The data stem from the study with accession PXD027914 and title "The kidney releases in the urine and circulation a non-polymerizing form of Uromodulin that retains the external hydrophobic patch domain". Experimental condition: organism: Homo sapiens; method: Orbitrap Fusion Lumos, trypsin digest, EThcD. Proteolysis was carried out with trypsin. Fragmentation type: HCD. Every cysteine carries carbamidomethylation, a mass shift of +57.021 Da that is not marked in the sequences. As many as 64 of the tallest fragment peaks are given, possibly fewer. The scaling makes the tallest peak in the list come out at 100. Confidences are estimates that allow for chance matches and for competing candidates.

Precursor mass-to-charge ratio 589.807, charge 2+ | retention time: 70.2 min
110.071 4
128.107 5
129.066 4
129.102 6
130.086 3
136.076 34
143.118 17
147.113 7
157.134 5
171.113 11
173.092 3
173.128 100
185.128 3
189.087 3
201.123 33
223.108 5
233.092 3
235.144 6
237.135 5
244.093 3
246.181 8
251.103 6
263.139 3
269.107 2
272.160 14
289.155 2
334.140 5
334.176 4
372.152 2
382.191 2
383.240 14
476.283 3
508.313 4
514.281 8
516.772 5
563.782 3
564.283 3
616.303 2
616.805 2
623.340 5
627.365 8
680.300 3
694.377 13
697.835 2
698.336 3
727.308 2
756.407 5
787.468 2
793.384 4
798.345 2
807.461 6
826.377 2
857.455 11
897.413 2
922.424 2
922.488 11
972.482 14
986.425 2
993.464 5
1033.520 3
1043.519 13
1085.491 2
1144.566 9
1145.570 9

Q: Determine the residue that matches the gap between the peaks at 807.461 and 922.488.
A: The difference is 115.027, which corresponds to aspartate (D), residue mass 115.027.

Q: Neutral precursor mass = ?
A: 1177.599 Da. Working: subtract the proton mass 1.00728 from the m/z, then multiply by 2.

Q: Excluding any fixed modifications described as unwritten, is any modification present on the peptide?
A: No, none.

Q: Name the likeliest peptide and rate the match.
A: GAQDLADYVVK
Probability: 99%
Alternatives: none in contention

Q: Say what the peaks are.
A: 129.066 = b(2), 129.102 = y(1)-H2O, 130.086 = y(1)-NH3, 136.076 = immonium Y, 147.113 = y(1), 246.181 = y(2), 372.152 = b(4), 508.313 = y(4), 516.772 = y(9)-H2O^2, 623.340 = y(5), 694.377 = y(6), 807.461 = y(7), 922.488 = y(8), 1033.520 = y(9)-NH3
Likely also present: TVAVYSTADTELMHVK/3 at m/z 588.97, with 201.123 = b(2), 272.160 = b(3), 383.240 = y(3), 514.281 = y(4), 627.365 = y(5), 756.407 = y(6), 857.455 = y(7), 972.482 = y(8), 1043.519 = y(9), 1144.566 = y(10)